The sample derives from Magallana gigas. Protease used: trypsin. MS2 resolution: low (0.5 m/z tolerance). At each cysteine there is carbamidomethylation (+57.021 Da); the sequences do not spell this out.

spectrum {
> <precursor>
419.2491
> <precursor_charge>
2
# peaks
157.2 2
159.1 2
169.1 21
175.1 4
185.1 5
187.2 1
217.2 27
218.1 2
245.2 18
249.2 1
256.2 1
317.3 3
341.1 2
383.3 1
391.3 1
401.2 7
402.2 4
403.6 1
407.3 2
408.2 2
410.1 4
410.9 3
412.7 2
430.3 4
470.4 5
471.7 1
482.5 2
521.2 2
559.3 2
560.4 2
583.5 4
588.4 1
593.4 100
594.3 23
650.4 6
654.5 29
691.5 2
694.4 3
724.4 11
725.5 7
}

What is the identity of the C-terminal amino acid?
Lysine, symbol K.

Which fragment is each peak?
y5 593.4
a2 217.2
y5+i 594.3
b2 245.2
y6 724.4
y4 430.3
y3 317.3
b3 408.2
b4 521.2

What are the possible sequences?
1. LMYLGIK - 0.99